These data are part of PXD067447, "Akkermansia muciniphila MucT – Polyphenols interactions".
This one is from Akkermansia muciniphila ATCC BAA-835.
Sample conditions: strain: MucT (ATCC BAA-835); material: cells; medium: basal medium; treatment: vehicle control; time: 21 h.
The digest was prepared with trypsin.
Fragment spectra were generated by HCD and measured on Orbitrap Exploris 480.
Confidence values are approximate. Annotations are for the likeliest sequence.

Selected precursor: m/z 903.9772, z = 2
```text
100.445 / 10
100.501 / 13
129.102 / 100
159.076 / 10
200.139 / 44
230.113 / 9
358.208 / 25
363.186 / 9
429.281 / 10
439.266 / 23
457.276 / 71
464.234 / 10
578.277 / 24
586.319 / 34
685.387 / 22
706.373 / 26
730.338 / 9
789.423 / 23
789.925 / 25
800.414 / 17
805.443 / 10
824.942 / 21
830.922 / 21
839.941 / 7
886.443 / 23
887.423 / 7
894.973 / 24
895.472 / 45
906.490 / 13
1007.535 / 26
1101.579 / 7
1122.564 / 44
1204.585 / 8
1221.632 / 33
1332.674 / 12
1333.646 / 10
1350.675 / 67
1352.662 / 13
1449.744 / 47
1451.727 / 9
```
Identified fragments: y3 +TDK (363.186) | y4 +T (464.234) | y5 +N (578.277) | y6 +K (706.373) | y7 +V (805.443) | y8 +T (906.490) | y9 +T (1007.535) | y10 +D (1122.564) | y11 +V (1221.632) | y12 +E (1350.675) | y13 +V (1449.744) | y14^2+ +K (789.423) | y15^2+ +A (824.942) | b2 +SA (159.076) | b3 +A (230.113) | b4 +K (358.208) | b5 +V (457.276) | b6 +E (586.319) | b7 +V (685.387) | b8 +D (800.414) | b11 +TTV (1101.579) | b16^2+ (830.922) | y1-18 (129.102) | y12-18 (1332.674) | y12-17 (1333.646) | b5-18 (439.266) | a5 (429.281) | precursor-18^2+ (894.973) | internal AK (200.139) | y14^2+ 13C (789.925) | precursor-18^2+ 13C (895.472)
Peptide: SAAKVEVDTTVKNTTDK - 99%
Elemental formula: C75H131N21O30 | Calculated monoisotopic mass: 1805.9371 Da | Precursor mass error: +1.5 ppm | Cleavages seen: 14 of 16 | Protein's organism: Akkermansia muciniphila | Residues the ladder does not order: S1-A2, T15-D16